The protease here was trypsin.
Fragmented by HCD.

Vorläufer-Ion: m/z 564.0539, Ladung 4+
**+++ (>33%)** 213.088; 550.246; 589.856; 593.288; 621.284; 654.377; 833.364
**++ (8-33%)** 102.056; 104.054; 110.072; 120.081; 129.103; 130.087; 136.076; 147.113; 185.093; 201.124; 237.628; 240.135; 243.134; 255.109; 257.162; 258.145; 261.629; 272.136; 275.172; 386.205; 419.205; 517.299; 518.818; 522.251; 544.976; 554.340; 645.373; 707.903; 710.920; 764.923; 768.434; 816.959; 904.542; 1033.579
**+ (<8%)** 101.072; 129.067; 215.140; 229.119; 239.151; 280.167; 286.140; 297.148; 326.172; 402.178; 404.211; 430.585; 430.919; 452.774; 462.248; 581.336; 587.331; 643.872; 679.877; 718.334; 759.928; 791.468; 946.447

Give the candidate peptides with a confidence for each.
DRFMAPDIEAAHRLLLEQK
Reliability: high, 99%

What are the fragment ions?
| m/z | ion |
|---|---|
| 101.072 | Imm-Q |
| 102.056 | Imm-E |
| 104.054 | Imm-M |
| 110.072 | Imm-H |
| 120.081 | Imm-F |
| 129.103 | y1-H2O+ |
| 130.087 | y1-NH3+ |
| 147.113 | y1+ |
| 185.093 | internal-PD-CO |
| 201.124 | internal-DI-CO |
| 213.088 | internal-PD |
| 215.140 | internal-IE-CO |
| 229.119 | internal-DI |
| 243.134 | internal-IE |
| 255.109 | b2-NH3+ |
| 257.162 | y2-H2O+ |
| 258.145 | y2-NH3+ |
| 272.136 | b2+ |
| 275.172 | y2+ |
| 326.172 | internal-PDI |
| 386.205 | y3-H2O+ |
| 402.178 | b3-NH3+ |
| 419.205 | b3+ |
| 517.299 | y4+ |
| 518.818 | y8++ |
| 522.251 | a4+ |
| 544.976 | y14+++ |
| 550.246 | b4+ |
| 554.340 | y9++ |
| 589.856 | y10++ |
| 593.288 | a5+ |
| 621.284 | b5+ |
| 645.373 | y11-H2O++ |
| 654.377 | y11++ |
| 710.920 | y12++ |
| 718.334 | b6+ |
| 768.434 | y13++ |
| 816.959 | y14++ |
| 833.364 | b7+ |
| 946.447 | b8+ |

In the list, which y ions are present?
y1, y2, y4, y8, y9, y10, y11, y12, y13 and y14.